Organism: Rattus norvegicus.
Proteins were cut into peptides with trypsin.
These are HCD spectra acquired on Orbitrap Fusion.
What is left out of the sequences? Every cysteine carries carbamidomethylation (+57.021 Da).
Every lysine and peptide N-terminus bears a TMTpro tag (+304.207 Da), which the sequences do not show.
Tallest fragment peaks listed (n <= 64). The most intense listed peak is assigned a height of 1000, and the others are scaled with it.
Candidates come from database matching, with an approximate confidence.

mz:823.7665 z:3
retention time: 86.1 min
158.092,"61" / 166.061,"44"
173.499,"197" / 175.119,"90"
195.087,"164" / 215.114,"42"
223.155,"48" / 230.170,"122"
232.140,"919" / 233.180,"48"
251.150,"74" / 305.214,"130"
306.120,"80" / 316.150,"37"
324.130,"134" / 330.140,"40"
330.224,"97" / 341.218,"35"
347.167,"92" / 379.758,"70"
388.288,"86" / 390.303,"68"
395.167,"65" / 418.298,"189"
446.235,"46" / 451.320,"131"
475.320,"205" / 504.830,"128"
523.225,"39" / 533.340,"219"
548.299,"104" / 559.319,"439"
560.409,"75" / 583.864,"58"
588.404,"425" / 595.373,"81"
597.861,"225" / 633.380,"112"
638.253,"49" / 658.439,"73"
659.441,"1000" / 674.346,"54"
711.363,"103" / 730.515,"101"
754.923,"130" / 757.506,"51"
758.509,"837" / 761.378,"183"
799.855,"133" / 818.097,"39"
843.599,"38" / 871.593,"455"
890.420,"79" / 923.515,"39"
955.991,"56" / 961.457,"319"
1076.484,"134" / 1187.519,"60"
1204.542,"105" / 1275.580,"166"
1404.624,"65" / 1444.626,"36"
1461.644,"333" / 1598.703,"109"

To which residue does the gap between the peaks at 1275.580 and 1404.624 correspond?
Between the peaks lies a gap of 129.044, matching glutamate (E), for which the residue mass is 129.043.

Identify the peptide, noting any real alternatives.
LGIAVIHGEAQDAESDLVDGR
Probability: 99%

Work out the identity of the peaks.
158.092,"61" y1-NH3 / 166.061,"44" unknown
173.499,"197" unknown / 175.119,"90" y1
195.087,"164" internal HG / 215.114,"42" y2-NH3
223.155,"48" internal IH-CO / 230.170,"122" unknown
232.140,"919" y2 / 233.180,"48" unknown
251.150,"74" internal IH / 305.214,"130" whole tag
306.120,"80" internal HGE-H2O / 316.150,"37" internal SDL
324.130,"134" internal HGE / 330.140,"40" y3-NH3
330.224,"97" unknown / 341.218,"35" internal GIAV
347.167,"92" y3 / 379.758,"70" unknown
388.288,"86" unknown / 390.303,"68" a1
395.167,"65" internal HGEA / 418.298,"189" b1
446.235,"46" y4 / 451.320,"131" unknown
475.320,"205" b2 / 504.830,"128" b7++
523.225,"39" unknown / 533.340,"219" b8++
548.299,"104" unknown / 559.319,"439" y5
560.409,"75" a3 / 583.864,"58" unknown
588.404,"425" b3 / 595.373,"81" unknown
597.861,"225" b9++ / 633.380,"112" b10++
638.253,"49" unknown / 658.439,"73" unknown
659.441,"1000" b4 / 674.346,"54" y6
711.363,"103" unknown / 730.515,"101" a5
754.923,"130" b12++ / 757.506,"51" unknown
758.509,"837" b5 / 761.378,"183" y7
799.855,"133" y15++ / 818.097,"39" precursor-NH3+++
843.599,"38" a6 / 871.593,"455" b6
890.420,"79" y8 / 923.515,"39" unknown
955.991,"56" b16++ / 961.457,"319" y9
1076.484,"134" y10 / 1187.519,"60" y11-NH3
1204.542,"105" y11 / 1275.580,"166" y12
1404.624,"65" y13 / 1444.626,"36" y14-NH3
1461.644,"333" y14 / 1598.703,"109" y15

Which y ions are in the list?
y1, y2, y3, y4, y5, y6, y7, y8, y9, y10, y11, y12, y13, y14 and y15.

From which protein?
Phosphoribosyl pyrophosphate synthase-associated protein 2 (Prpsap2, O08618), residues 205 to 225.